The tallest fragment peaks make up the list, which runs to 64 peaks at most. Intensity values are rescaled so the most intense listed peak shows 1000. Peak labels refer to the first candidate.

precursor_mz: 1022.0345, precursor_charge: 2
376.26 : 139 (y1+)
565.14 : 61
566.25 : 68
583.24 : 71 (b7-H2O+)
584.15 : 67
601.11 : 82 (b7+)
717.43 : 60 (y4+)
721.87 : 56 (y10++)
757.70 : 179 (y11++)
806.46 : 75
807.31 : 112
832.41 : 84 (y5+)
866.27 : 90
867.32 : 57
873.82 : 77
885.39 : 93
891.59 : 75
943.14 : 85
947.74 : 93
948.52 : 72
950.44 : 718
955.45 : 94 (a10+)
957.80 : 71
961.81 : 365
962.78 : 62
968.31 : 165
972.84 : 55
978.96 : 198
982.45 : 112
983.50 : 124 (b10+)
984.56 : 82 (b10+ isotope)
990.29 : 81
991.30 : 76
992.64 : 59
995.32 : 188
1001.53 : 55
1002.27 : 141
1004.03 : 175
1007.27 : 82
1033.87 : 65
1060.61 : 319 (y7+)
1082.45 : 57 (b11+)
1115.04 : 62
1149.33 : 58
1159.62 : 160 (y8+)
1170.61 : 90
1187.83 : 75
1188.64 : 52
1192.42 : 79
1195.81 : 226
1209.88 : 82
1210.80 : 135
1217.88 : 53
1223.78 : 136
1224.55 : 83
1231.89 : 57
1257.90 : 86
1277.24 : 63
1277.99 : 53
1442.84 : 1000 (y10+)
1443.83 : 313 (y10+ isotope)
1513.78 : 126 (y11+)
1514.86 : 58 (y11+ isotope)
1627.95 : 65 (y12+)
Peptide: AGTGENAPWVVEDELVK[TMT6plex]
P(correct): 99%
Not ruled out: none
Formula: C88[13C]4H144N21[15N]O30
Calculated mass: 2042.0523 Da
Precursor mass error: +1.0 ppm
Backbone bonds with an ion: 9 of 16
Precursor neutral mass: 2042.054 Da

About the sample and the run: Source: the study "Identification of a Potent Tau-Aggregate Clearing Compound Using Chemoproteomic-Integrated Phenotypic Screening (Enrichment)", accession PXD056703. The sample comes from Homo sapiens. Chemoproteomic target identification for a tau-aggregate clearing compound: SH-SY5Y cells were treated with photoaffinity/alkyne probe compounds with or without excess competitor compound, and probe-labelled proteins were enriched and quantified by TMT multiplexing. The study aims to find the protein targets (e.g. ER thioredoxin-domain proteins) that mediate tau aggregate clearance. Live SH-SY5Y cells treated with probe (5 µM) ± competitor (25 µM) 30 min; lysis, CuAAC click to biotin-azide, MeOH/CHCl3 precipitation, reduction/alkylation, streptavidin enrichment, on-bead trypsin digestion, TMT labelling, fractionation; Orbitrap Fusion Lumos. Experimental condition: strain: SH-SY5Y; material: cell lysate; extract: streptavidin enrichment of probe-labelled proteins. Cleavage enzyme: trypsin. The instrument in this experiment was Orbitrap Fusion Lumos; ions were fragmented by CID. The fragment scans are low resolution (about ±0.5 m/z).